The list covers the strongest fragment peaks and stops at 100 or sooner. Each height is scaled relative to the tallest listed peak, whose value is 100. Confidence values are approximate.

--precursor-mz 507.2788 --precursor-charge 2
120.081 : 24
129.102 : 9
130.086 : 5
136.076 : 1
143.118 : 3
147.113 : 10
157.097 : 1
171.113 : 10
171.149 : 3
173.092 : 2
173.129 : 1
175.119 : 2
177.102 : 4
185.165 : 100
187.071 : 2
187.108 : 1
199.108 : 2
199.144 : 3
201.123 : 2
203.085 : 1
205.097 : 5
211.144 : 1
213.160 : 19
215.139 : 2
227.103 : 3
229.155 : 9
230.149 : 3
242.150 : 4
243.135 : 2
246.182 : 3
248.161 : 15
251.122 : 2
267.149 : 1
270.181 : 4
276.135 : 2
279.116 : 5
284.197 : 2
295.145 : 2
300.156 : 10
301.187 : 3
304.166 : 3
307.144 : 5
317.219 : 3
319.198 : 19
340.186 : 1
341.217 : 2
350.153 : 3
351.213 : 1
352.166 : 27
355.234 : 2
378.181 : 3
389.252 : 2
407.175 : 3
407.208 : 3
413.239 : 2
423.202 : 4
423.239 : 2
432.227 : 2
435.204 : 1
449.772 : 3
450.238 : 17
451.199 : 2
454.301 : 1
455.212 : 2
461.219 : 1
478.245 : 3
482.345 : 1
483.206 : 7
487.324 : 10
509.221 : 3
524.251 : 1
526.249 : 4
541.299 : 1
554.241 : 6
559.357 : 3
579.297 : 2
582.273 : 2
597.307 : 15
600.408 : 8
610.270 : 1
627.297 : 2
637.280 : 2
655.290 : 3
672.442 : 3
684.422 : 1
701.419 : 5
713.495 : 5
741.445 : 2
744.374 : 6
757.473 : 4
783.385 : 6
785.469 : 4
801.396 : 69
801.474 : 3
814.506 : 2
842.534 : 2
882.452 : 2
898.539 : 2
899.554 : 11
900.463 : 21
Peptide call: IVGFFMATK
Confidence: 99%
Modifications: none
Intensity explained: 67%
Cleavages seen: 8 of 8
From protein: DUF342 domain-containing protein (GQ588_11455, A0A857DJT6)
Species: Dehalobacter restrictus
Stretches of unproven order: none
Peak identities:
147.113 → y1+
248.161 → y2+
319.198 → y3+
450.238 → y4+
597.307 → y5+
744.374 → y6+
801.396 → y7+
900.463 → y8+
213.160 → b2+
270.181 → b3+
129.102 → y1-H2O+
130.086 → y1-NH3+
230.149 → y2-H2O+
301.187 → y3-H2O+
432.227 → y4-H2O+
579.297 → y5-H2O+
783.385 → y7-H2O+
882.452 → y8-H2O+
185.165 → a2+
157.097 → VG internal
173.092 → AT internal
177.102 → GF-CO internal
203.085 → MA internal
205.097 → GF internal
251.122 → FM-CO internal
267.149 → FF-CO internal
279.116 → FM internal
295.145 → FF internal
304.166 → VGF internal
350.153 → FMA internal
352.166 → GFF internal
451.199 → FMAT internal
483.206 → GFFM internal
120.081 → imm F

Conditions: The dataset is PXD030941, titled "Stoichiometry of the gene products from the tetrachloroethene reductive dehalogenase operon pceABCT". The sample material stems from Dehalobacter restrictus. Cell-free extracts and soluble and membrane fractions from cultures grown on H2 with tetrachloroethene were analysed by discovery shotgun proteomics. These runs guided peptide selection for a targeted, heavy-peptide quantification. Proteolytic enzyme: trypsin. Instrument = Orbitrap Exploris 480; fragmentation = HCD.